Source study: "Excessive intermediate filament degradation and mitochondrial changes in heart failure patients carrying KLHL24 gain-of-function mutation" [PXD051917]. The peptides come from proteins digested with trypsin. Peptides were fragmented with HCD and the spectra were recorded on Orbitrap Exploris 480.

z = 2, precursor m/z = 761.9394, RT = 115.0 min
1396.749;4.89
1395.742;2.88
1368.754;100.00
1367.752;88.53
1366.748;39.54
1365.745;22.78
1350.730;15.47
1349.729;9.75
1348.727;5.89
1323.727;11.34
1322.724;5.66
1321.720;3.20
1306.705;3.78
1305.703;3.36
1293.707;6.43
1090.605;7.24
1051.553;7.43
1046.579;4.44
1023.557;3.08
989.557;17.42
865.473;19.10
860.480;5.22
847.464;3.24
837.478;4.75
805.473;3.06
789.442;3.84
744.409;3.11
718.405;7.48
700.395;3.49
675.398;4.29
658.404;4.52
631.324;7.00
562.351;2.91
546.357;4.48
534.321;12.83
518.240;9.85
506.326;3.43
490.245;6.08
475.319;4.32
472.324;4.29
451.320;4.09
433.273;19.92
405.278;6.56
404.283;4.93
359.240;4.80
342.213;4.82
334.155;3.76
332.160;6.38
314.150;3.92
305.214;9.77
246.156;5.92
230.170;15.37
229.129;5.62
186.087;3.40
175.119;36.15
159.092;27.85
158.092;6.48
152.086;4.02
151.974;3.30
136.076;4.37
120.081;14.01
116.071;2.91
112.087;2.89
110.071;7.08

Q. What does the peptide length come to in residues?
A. 10 residues.

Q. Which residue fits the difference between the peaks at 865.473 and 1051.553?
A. It works out to 186.080, which fits tryptophan (W) (residue mass 186.079).

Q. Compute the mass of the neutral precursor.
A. 1521.864 Da [(m/z − 1.00728) × 2].

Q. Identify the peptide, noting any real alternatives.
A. [+304.2071]-QTPSFWILAR [confident, 99%]

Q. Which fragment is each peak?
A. 112.087 (imm(R-NH3)), 120.081 (imm(F)), 158.092 (y1-NH3), 159.092 (imm(W)), 175.119 (y1), 229.129 (y2-NH3), 246.156 (y2), 305.214 (whole tag), 314.150 (internal-PSF-H2O), 332.160 (internal-PSF), 342.213 (y3-NH3), 359.240 (y3), 405.278 (a1), 433.273 (b1), 472.324 (y4), 506.326 (a2), 518.240 (internal-PSFW), 534.321 (b2), 631.324 (internal-PSFWI), 658.404 (y5), 700.395 (b4-H2O), 718.405 (b4), 744.409 (internal-PSFWIL), 805.473 (y6), 837.478 (a5), 847.464 (b5-H2O), 865.473 (b5), 989.557 (y8), 1023.557 (a6), 1051.553 (b6), 1090.605 (y9)

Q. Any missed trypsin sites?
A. No missed sites.

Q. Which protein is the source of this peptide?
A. NEDD8-activating enzyme E1 regulatory subunit (NAE1, Q13564), residues 300 to 309.

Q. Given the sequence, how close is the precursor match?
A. Expected m/z 761.9387; deviation +0.9 ppm.

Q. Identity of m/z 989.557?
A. The identity of the m/z 989.557 peak is y8: the last 8 residues (PSFWILAR), charge 1+.